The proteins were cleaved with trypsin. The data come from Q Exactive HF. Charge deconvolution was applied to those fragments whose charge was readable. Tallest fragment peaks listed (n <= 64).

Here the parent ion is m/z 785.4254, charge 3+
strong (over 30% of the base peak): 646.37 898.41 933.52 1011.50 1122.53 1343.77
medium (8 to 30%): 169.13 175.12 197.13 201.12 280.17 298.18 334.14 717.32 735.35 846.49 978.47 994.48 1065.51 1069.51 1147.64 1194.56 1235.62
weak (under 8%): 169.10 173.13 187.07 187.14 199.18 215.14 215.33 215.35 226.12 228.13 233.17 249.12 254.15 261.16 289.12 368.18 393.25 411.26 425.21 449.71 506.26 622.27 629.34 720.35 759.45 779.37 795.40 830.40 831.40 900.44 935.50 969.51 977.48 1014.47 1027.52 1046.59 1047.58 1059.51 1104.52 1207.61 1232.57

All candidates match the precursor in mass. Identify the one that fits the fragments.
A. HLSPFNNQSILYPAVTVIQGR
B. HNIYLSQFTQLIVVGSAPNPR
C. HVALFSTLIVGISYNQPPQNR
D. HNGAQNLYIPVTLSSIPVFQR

It is D, HNGAQNLYIPVTLSSIPVFQR. b and y ions that find a matching peak: 1 for A, 1 for B, 2 for C and 16 for D.

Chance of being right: 99%
Explained peaks:
PV-CO internal: 169.13
VT-CO internal: 173.13
y(1): 175.12
TL-CO internal: 187.14
PV internal: 197.13
VT internal: 201.12
TL internal: 215.14
NL internal: 228.13
PVT-H2O internal: 280.17
PVT internal: 298.18
b(7)++: 368.18
IPVT internal: 411.26
b(8)++: 449.71
b(9)++: 506.26
b(6): 622.27
y(5)-NH3: 629.34
y(5): 646.37
b(7): 735.35
y(6): 759.45
y(7): 846.49
b(8): 898.41
y(8): 933.52
b(9)-NH3: 994.48
b(9): 1011.50
y(9): 1046.59
y(10): 1147.64
b(11): 1207.61
y(12): 1343.77